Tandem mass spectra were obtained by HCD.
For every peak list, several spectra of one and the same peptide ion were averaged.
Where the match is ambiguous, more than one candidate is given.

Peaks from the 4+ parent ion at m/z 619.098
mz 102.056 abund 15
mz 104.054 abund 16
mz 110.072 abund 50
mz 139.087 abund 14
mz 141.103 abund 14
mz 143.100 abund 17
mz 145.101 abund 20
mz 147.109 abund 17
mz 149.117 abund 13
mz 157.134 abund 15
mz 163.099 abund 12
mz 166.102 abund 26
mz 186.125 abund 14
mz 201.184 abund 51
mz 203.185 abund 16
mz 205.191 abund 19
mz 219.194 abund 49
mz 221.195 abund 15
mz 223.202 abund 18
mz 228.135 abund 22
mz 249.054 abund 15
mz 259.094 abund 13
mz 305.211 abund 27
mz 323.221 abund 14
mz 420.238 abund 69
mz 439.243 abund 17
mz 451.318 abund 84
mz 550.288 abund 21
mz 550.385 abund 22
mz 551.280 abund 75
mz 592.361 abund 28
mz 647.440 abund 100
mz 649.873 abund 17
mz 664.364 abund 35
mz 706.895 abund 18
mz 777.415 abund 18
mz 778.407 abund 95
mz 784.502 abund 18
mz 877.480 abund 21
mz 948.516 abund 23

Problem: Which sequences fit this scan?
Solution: [+304.2054]-N[+0.9840]MINVALNN[+0.9840]GTLQHPVK[+304.2054]
Confidence in the match: highly likely

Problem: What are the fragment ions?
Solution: 104.054 imm M | 110.072 imm H | 228.135 IN internal | 305.211 tag ion | 420.238 b1 | 451.318 y1 | 550.385 y2 | 551.280 b2 | 592.361 y8++ | 647.440 y3 | 649.873 y9++ | 664.364 b3 | 706.895 y10++ | 778.407 b4 | 784.502 y4 | 877.480 b5 | 948.516 b6

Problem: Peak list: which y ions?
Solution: y1, y2, y3, y4, y8, y9 and y10.

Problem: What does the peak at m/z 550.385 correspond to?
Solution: The m/z 550.385 peak is y2, meaning the last 2 residues (VK), charge 1+.